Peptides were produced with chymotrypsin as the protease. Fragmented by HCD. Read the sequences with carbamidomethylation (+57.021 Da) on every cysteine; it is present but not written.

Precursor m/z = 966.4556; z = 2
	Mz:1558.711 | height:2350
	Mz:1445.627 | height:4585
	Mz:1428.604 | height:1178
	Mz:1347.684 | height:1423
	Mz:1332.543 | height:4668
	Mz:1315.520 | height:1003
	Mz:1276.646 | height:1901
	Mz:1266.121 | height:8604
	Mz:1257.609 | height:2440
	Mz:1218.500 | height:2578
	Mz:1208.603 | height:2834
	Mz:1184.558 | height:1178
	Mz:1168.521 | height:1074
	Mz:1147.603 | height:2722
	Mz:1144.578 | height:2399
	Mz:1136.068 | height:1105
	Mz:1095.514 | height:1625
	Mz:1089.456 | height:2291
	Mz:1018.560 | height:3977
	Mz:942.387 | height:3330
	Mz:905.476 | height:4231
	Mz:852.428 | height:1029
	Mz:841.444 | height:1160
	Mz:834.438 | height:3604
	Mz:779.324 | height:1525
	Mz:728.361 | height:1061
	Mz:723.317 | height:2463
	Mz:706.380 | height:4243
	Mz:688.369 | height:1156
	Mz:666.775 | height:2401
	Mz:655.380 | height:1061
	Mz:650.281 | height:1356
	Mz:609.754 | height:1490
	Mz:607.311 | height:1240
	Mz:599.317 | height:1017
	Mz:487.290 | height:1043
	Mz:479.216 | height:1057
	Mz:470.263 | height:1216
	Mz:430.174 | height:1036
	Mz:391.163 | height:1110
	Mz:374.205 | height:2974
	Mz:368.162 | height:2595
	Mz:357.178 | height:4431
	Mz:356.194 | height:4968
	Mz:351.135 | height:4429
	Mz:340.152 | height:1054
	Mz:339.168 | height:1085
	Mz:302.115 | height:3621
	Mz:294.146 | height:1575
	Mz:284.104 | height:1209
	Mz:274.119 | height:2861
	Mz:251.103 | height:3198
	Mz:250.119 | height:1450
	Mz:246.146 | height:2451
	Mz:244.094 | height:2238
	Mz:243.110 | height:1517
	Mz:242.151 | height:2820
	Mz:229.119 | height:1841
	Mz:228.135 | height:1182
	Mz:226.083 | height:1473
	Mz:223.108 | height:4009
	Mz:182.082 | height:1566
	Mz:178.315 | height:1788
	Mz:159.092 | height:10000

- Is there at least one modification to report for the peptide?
  Negative.

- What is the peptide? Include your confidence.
  1. NYKEDEYFENIIQNL: 0.99

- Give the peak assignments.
  246.146 [y2]; 374.205 [y3]; 487.290 [y4]; 650.281 [b5]; 779.324 [b6]; 942.387 [b7]; 1089.456 [b8]; 1218.500 [b9]; 609.754 [b9++]; 1332.543 [b10]; 666.775 [b10++]; 1445.627 [b11]; 723.317 [b11++]; 1558.711 [b12]; 228.135 [y2-H2O]; 229.119 [y2-NH3]; 356.194 [y3-H2O]; 357.178 [y3-NH3]; 470.263 [y4-NH3]; 1315.520 [b10-NH3]; 1428.604 [b11-NH3]; 250.119 [a2]; 391.163 [internal FEN]